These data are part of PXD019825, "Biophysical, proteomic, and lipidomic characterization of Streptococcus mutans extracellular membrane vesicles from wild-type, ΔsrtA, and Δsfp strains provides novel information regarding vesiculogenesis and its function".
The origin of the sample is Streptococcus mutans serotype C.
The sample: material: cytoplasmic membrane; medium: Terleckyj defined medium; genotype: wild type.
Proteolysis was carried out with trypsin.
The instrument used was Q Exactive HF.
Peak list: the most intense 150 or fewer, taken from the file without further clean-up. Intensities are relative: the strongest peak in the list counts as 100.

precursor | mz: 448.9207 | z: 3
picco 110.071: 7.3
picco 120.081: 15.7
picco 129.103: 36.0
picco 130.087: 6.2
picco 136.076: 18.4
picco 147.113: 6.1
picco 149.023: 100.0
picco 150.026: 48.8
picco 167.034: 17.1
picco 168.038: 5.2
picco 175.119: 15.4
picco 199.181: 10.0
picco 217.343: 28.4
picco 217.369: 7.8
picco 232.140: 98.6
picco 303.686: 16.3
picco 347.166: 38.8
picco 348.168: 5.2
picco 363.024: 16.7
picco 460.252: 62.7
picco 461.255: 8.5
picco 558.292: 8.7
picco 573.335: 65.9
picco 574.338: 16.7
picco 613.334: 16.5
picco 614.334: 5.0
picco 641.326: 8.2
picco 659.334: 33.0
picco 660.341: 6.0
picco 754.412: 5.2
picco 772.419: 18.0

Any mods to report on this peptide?
Modifications to report: none.

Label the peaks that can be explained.
175.119	y1+
232.140	y2+
347.166	y3+
348.168	y3+ 13C
460.252	y4+
461.255	y4+ 13C
558.292	b6+
573.335	y5+
574.338	y5+ 13C
641.326	b7-H2O+
659.334	b7+
660.341	b7+ 13C
754.412	b8-H2O+
772.419	b8+

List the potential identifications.
#1 SGKLGDTLLIDGR | high, 99%

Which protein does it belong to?
PaaI family thioesterase (IGS65_004140, A0AAX1K4K6), residues 78 to 90.